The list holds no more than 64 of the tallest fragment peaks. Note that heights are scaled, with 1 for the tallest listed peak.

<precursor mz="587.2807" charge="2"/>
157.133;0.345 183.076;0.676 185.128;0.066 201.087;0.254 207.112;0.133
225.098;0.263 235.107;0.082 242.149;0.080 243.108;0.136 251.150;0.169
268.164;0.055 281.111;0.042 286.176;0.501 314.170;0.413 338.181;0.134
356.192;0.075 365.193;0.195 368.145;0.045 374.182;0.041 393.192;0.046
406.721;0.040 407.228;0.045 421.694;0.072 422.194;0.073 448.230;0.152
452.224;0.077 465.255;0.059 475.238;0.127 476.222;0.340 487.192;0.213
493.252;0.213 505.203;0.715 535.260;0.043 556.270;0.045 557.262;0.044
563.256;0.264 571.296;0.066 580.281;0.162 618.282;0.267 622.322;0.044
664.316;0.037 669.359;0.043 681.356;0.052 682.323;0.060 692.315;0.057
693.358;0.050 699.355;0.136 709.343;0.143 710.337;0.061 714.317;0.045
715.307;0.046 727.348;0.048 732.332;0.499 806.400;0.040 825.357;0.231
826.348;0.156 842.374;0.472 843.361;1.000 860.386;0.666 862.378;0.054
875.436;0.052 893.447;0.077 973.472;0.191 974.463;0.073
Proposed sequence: [Acetyl]-SAIQNLHSFD (firm, 99%)
Mass error: +0.5 ppm; Intensity explained: 75%; Protein: Eukaryotic translation initiation factor 1 (EIF1, P41567); Protein positions: 2-11; Measured neutral mass: 1172.547 Da
What each peak is:
843.361 → y7-NH3
505.203 → y4
183.076 → b2-H2O
860.386 → y7
286.176 → a3
732.332 → y6
842.374 → y7-H2O
314.170 → b3
157.133 → AI-CO internal
618.282 → y5
225.098 → HS internal
201.087 → b2
493.252 → QNLH internal
487.192 → y4-H2O
365.193 → NLH internal
973.472 → y8
251.150 → LH internal
243.108 → QN internal
338.181 → LHS internal
207.112 → SF-CO internal
235.107 → SF internal
242.149 → IQ internal
893.447 → b8
452.224 → NLHS internal
356.192 → IQN internal
422.194 → y7-H2O^2+ isotope
421.694 → y7-H2O^2+
185.128 → AI internal
875.436 → b8-H2O
715.307 → y6-NH3
714.317 → y6-H2O
556.270 → b5
368.145 → y3
669.359 → b6
281.111 → y2

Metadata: The sample was taken from Homo sapiens. Protein amino groups acetylated, ubiquitin removed by USP2 catalytic core, freed lysine amines chemically tagged; ubiquitinated peptides isolated by COFRADIC fractionation; LC-MS/MS on Q Exactive. Recorded for this sample: run type: fraction series; strain: Jurkat; material: cell lysate; extract: ubiquitinated peptides (COFRADIC enrichment); method: Q Exactive. The fragments were produced by HCD.